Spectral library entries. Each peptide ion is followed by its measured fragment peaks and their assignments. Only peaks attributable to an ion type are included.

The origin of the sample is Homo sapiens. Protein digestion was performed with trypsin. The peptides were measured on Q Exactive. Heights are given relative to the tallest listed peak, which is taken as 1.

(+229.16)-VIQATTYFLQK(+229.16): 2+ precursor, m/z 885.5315
1) m/z 120.081 (I=0.06) [immonium F]
2) m/z 136.076 (I=0.06) [immonium Y]
3) m/z 230.170 (I=1.00) [whole tag]
4) m/z 242.150 (I=0.05) [int(IQ)]
5) m/z 301.243 (I=0.34) [a1]
6) m/z 329.238 (I=0.46) [b1]
7) m/z 376.275 (I=0.32) [y1]
8) m/z 442.323 (I=0.23) [b2]
9) m/z 487.308 (I=0.05) [y2-NH3]
10) m/z 504.334 (I=0.14) [y2]
11) m/z 542.385 (I=0.05) [a3]
12) m/z 570.381 (I=0.23) [b3]
13) m/z 617.419 (I=0.10) [y3]
14) m/z 641.418 (I=0.14) [b4]
15) m/z 724.454 (I=0.04) [b5-H2O]
16) m/z 742.466 (I=0.12) [b5]
17) m/z 764.486 (I=0.10) [y4]
18) m/z 825.503 (I=0.09) [b6-H2O]
19) m/z 843.513 (I=0.09) [b6]
20) m/z 927.549 (I=0.07) [y5]
21) m/z 978.579 (I=0.04) [a7]
22) m/z 988.565 (I=0.06) [b7-H2O]
23) m/z 1006.575 (I=0.05) [b7]
24) m/z 1028.598 (I=0.05) [y6]
25) m/z 1129.647 (I=0.05) [y7]
26) m/z 1153.647 (I=0.05) [b8]
27) m/z 1200.684 (I=0.04) [y8]
Certainty: very high

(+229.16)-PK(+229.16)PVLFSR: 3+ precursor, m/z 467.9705
1) m/z 112.087 (I=0.11) [immonium R-NH3]
2) m/z 120.081 (I=0.37) [immonium F]
3) m/z 158.093 (I=0.17) [y1-NH3]
4) m/z 169.134 (I=0.12) [int(PV-CO)]
5) m/z 175.119 (I=0.42) [y1]
6) m/z 197.128 (I=0.15) [int(PV)]
7) m/z 230.170 (I=1.00) [whole tag]
8) m/z 245.124 (I=0.11) [y2-NH3]
9) m/z 262.149 (I=0.05) [y2]
10) m/z 310.212 (I=0.11) [int(PVL)]
11) m/z 392.192 (I=0.07) [y3-NH3]
12) m/z 409.218 (I=0.05) [y3]
13) m/z 522.303 (I=0.08) [y4]
14) m/z 656.486 (I=0.33) [a2]
15) m/z 684.481 (I=0.27) [b2]
16) m/z 718.425 (I=0.33) [y6]
17) m/z 852.608 (I=0.31) [a4]
18) m/z 880.603 (I=0.34) [b4]
19) m/z 965.695 (I=0.10) [a5]
20) m/z 993.686 (I=0.26) [b5]
21) m/z 1140.749 (I=0.05) [b6]
Certainty: very high

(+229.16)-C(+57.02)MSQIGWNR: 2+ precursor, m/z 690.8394
1) m/z 101.071 (I=0.10) [immonium Q]
2) m/z 104.053 (I=0.11) [immonium M]
3) m/z 112.087 (I=0.12) [immonium R-NH3]
4) m/z 158.092 (I=0.16) [y1-NH3]
5) m/z 159.092 (I=0.70) [immonium W]
6) m/z 175.119 (I=0.41) [y1]
7) m/z 216.098 (I=0.13) [int(SQ)]
8) m/z 216.113 (I=0.14) [int(GW-CO)]
9) m/z 230.170 (I=1.00) [whole tag]
10) m/z 244.108 (I=0.24) [int(GW)]
11) m/z 272.136 (I=0.32) [y2-NH3]
12) m/z 289.162 (I=0.09) [y2]
13) m/z 362.207 (I=0.45) [a1]
14) m/z 390.201 (I=0.57) [b1]
15) m/z 493.247 (I=0.17) [a2]
16) m/z 521.242 (I=0.30) [b2]
17) m/z 532.263 (I=0.10) [y4]
18) m/z 580.280 (I=0.14) [a3]
19) m/z 590.264 (I=0.13) [b3-H2O]
20) m/z 608.275 (I=0.42) [b3]
21) m/z 708.339 (I=0.39) [a4]
22) m/z 718.322 (I=0.16) [b4-H2O]
23) m/z 736.335 (I=0.74) [b4]
24) m/z 849.421 (I=0.14) [b5]
25) m/z 860.441 (I=0.10) [y7]
26) m/z 906.441 (I=0.18) [b6]
27) m/z 991.480 (I=0.11) [y8]
Certainty: very high